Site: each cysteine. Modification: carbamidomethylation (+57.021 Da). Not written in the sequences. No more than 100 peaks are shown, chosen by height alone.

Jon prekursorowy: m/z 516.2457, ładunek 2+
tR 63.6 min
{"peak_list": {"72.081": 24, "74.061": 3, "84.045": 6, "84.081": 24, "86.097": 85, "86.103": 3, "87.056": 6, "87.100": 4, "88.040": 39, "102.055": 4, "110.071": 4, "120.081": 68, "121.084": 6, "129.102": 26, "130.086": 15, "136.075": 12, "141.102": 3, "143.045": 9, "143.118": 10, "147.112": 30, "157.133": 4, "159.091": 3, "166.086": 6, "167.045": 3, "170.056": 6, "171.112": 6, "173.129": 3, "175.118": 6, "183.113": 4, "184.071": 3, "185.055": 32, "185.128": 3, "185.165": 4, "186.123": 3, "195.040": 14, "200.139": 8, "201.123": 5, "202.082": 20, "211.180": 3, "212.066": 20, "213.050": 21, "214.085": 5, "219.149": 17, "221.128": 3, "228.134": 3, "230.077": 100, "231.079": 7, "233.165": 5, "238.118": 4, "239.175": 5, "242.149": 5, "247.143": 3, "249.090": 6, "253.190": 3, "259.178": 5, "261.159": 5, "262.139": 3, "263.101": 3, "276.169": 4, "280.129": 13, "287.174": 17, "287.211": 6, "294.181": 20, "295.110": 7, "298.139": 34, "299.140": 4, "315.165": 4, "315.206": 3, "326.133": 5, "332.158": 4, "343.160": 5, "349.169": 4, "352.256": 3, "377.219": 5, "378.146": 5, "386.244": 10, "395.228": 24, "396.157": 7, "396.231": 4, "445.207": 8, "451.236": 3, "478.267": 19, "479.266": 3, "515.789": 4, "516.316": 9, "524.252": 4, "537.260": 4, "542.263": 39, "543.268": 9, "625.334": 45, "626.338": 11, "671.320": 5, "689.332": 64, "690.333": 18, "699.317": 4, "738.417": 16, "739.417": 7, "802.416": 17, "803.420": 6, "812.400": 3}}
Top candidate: DNIFM[+15.9949]TFK - 99%
Mods: oxidation on M5
Calculated mass: 1030.4794 Da
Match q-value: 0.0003
Observed mass: 1030.477 Da
Stretches of unproven order: D1-N2
Identified fragments:
m/z 74.061: imm T
m/z 84.081: imm K-NH3
m/z 86.097: imm L/I
m/z 87.056: imm N
m/z 87.100: imm L/I isotope
m/z 88.040: a1
m/z 120.081: imm F
m/z 121.084: imm F isotope
m/z 129.102: y1-H2O
m/z 130.086: y1-NH3
m/z 147.112: y1
m/z 200.139: NI-CO internal
m/z 202.082: a2
m/z 212.066: b2-H2O
m/z 213.050: b2-NH3
m/z 228.134: NI internal
m/z 230.077: b2
m/z 231.079: M[+15.9949]T-H2O internal
m/z 233.165: IF-CO internal
m/z 249.090: M[+15.9949]T internal
m/z 261.159: IF internal
m/z 276.169: y2-H2O
m/z 294.181: y2
m/z 295.110: FM[+15.9949] internal
m/z 315.165: a3
m/z 326.133: b3-NH3
m/z 343.160: b3
m/z 377.219: y3-H2O
m/z 378.146: FM[+15.9949]T-H2O internal
m/z 395.228: y3
m/z 396.157: FM[+15.9949]T internal
m/z 396.231: y3 isotope
m/z 478.267: y4-CH4SO
m/z 479.266: y4-CH4SO isotope
m/z 524.252: y4-H2O
m/z 542.263: y4
m/z 543.268: y4 isotope
m/z 625.334: y5-CH4SO
m/z 626.338: y5-CH4SO isotope
m/z 671.320: y5-H2O
m/z 689.332: y5
m/z 690.333: y5 isotope
m/z 738.417: y6-CH4SO
m/z 739.417: y6-CH4SO isotope
m/z 802.416: y6
m/z 803.420: y6 isotope

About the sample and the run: Sample organism: Segatella baroniae B14. Experimental condition: strain: B14; material: cells; medium: M2-B. Digestion was done with trypsin. MS2 spectra: HCD, acquired on Q Exactive HF.